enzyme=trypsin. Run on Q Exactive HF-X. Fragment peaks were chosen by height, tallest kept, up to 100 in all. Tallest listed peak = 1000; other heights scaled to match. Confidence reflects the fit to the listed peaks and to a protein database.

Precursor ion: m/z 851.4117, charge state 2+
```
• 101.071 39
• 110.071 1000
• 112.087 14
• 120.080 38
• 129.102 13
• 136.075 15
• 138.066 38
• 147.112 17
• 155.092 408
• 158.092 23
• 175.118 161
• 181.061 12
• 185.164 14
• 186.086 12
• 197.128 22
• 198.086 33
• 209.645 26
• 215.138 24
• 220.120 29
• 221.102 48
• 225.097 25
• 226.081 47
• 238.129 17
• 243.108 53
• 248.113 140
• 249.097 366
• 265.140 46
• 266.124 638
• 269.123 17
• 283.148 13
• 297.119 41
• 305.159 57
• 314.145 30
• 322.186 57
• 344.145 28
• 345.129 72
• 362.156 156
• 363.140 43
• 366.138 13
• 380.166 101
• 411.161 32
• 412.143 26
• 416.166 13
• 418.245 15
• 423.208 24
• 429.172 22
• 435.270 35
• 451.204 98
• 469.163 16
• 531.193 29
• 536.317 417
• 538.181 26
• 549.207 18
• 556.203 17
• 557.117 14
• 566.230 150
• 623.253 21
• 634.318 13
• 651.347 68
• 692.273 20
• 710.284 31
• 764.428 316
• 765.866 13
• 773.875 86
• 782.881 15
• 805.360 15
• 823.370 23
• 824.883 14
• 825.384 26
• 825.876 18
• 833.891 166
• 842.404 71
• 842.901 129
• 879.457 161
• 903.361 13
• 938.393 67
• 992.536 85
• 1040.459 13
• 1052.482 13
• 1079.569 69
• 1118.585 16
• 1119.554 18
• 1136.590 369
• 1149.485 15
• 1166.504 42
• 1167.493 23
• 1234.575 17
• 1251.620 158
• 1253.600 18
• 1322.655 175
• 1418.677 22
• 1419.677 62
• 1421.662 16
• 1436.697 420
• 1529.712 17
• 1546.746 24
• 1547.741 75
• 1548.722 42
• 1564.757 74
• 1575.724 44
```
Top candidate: HQNADGSIDLDTLFR, 99%
PTMs: none | Monoisotopic mass: 1700.8118 Da | Precursor mass error: -1.7 ppm | Explained intensity: 80% | Backbone bonds with an ion: 14 of 14 | Stretches of unproven order: none
Matched peaks:
m/z 175.118: y1
m/z 322.186: y2
m/z 435.270: y3
m/z 536.317: y4
m/z 651.347: y5
m/z 764.428: y6
m/z 879.457: y7
m/z 992.536: y8
m/z 1079.569: y9
m/z 1136.590: y10
m/z 1251.620: y11
m/z 1322.655: y12
m/z 1436.697: y13
m/z 1564.757: y14
m/z 782.881: y14++
m/z 266.124: b2
m/z 380.166: b3
m/z 451.204: b4
m/z 566.230: b5
m/z 623.253: b6
m/z 710.284: b7
m/z 823.370: b8
m/z 938.393: b9
m/z 1166.504: b11
m/z 158.092: y1-NH3
m/z 305.159: y2-NH3
m/z 418.245: y3-NH3
m/z 634.318: y5-NH3
m/z 1118.585: y10-H2O
m/z 1418.677: y13-H2O
m/z 1419.677: y13-NH3
m/z 1546.746: y14-H2O
m/z 1547.741: y14-NH3
m/z 773.875: y14-H2O++
m/z 248.113: b2-H2O
m/z 249.097: b2-NH3
m/z 362.156: b3-H2O
m/z 363.140: b3-NH3
m/z 549.207: b5-NH3
m/z 692.273: b7-H2O
m/z 805.360: b8-H2O
m/z 1149.485: b11-NH3
m/z 238.129: a2
m/z 423.208: a4
m/z 842.404: parent-H2O++
m/z 842.901: parent-NH3++
m/z 186.086: int NA
m/z 197.128: int TL-H2O
m/z 215.138: int TL
m/z 243.108: int QN
m/z 314.145: int QNA
m/z 344.145: int DLD
m/z 429.172: int QNAD
m/z 101.071: immonium Q
m/z 110.071: immonium H
m/z 112.087: immonium R-NH3
m/z 120.080: immonium F